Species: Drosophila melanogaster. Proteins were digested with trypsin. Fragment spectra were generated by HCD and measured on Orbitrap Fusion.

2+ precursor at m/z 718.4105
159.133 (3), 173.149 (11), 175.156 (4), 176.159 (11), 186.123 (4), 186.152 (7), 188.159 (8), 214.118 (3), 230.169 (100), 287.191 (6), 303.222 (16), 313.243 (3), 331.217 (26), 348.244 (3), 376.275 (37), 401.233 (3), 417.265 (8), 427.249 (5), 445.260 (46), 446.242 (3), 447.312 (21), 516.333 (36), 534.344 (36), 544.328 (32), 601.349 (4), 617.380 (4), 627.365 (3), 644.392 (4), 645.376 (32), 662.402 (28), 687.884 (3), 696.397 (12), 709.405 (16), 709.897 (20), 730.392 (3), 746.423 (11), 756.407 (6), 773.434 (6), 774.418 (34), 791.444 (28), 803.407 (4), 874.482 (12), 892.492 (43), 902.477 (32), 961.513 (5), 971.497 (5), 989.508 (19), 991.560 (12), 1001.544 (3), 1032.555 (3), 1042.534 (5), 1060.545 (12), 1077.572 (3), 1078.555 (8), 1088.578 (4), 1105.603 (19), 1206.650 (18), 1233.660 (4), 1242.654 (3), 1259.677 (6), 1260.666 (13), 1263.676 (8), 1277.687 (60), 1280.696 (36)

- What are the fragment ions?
  186.123,internal NV-CO
214.118,internal NV
230.169,cleaved tag
303.222,a1
331.217,b1
376.275,y1
417.265,a2
427.249,b2-H2O
445.260,b2
447.312,y2
516.333,a3
534.344,y3
544.328,b3
617.380,a4
627.365,b4-H2O
644.392,y4-H2O
645.376,b4
662.402,y4
709.405,prec-H2O(2+)
709.897,prec-NH3(2+)
746.423,a5
756.407,b5-H2O
773.434,y5-H2O
774.418,b5
791.444,y5
874.482,y6-H2O
892.492,y6
902.477,b6
961.513,a7
971.497,b7-H2O
989.508,b7
991.560,y7
1032.555,a8
1042.534,b8-H2O
1060.545,b8
1088.578,y8-NH3
1105.603,y8

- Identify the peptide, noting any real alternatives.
  [TMT6plex]-TNVTEQSAK[TMT6plex]
Confidence: high

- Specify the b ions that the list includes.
  b1, b2, b3, b4, b5, b6, b7 and b8.

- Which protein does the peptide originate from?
  RE33833p (RpL7-like, Q8SYU2), residues 80 to 88.

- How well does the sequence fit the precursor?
  m/z (calc) = 718.4115; error = -1.4 ppm.